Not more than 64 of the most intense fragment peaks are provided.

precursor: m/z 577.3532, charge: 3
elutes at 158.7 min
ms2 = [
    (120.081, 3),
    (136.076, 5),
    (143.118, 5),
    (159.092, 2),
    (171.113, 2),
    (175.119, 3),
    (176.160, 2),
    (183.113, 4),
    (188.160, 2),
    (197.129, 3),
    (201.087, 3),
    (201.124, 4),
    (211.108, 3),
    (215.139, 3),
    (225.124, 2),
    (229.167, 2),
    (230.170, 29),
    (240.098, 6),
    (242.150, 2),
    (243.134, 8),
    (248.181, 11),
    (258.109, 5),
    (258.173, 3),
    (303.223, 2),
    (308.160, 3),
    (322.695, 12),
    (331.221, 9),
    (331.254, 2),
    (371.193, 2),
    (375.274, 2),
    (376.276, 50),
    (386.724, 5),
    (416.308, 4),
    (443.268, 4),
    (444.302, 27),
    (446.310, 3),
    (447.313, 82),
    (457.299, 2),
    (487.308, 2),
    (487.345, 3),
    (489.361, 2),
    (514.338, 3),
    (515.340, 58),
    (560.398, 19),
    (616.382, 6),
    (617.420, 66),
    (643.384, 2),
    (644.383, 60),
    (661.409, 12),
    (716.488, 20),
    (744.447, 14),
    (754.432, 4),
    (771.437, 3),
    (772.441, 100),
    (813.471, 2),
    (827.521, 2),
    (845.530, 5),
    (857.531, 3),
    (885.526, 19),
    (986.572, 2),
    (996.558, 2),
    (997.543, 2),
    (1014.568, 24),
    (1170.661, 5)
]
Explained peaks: y_1 = 376.276, y_2 = 447.313, y_3 = 560.398, y_4 = 617.420, y_5 = 716.488, y_6 = 845.530, b_1 = 331.221, b_2 = 444.302, b_3 = 515.340, b_4 = 644.383, b_5 = 772.441, b_6 = 885.526, b_7 = 1014.568, b_9 = 1170.661, y_6-H2O = 827.521, b_5-H2O = 754.432, b_7-H2O = 996.558, b_7-NH3 = 997.543, a_1 = 303.223, a_2 = 416.308, a_3 = 487.345, a_5 = 744.447, a_6 = 857.531, a_7 = 986.572, int GI-CO = 143.118, int GI = 171.113, int AE = 201.087, int LE-CO = 215.139, int LE-H2O = 225.124, int EQ-H2O = 240.098, int QL = 242.150, int LE = 243.134, int EQ = 258.109, int EQL = 371.193, whole tag = 230.170
Top hit: [TMT6plex]-TLAEQLEVGIAK[TMT6plex]
ID confidence: very strong
Molecular formula: C72[13C]8H138N16[15N]2O23; Calculated mass: 1729.0391 Da; Precursor error: -0.8 ppm; Explained intensity: 85%; Cleavages seen: 11 of 11; Taxon: Homo sapiens; Order taken from the database: none

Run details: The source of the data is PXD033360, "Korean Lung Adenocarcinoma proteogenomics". The sample was prepared from Homo sapiens. The sample: material: lung tissue; clinical group: never-smoker lung adenocarcinoma without EGFR or ALK alteration; extract: tryptic peptides, high-pH reversed-phase fraction, global proteome; fraction: 22. Digest: trypsin. Instrument and fragmentation method: Q Exactive, HCD.